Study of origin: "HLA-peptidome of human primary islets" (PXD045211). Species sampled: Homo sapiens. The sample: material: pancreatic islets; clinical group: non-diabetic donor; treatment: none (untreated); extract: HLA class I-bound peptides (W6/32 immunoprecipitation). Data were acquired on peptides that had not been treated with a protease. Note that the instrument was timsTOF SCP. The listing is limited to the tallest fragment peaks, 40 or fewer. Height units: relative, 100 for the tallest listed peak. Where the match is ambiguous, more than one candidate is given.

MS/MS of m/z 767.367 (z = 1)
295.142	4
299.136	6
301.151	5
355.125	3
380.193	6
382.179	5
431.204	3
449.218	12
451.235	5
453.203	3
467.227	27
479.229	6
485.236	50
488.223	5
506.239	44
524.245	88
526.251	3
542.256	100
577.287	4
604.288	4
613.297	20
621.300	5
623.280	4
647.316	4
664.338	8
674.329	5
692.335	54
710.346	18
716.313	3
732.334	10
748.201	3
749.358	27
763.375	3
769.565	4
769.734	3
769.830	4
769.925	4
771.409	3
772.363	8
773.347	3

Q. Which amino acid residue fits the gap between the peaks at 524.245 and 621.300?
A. The two peaks differ by 97.055; this matches proline (P), residue mass 97.053.

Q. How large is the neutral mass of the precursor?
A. It comes to 766.360 Da, via (m/z − 1.00728) × 1.

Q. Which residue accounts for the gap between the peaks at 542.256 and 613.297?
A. The two peaks differ by 71.041; this matches alanine (A), residue mass 71.037.

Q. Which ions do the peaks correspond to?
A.
542.26  y7
524.25  b7
692.34  b9
485.24  y6
506.24  b7-H2O
467.23  b6
749.36  precursor-H2O
613.30  y8
710.35  y9
449.22  b6-H2O
664.34  a9
380.19  b5
299.14  int. GPSG
674.33  b9-H2O
301.15  y4
621.30  b8

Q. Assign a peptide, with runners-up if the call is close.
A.
1. GPAGPSGPAG: 99%

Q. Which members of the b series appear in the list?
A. b5, b6, b7, b8 and b9.

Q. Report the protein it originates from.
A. Collagen alpha-2(I) chain (COL1A2, P08123), residues 1054 to 1063.

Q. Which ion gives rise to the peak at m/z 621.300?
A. That peak, m/z 621.300, is b8: the first 8 residues (GPAGPSGP), charge 1+.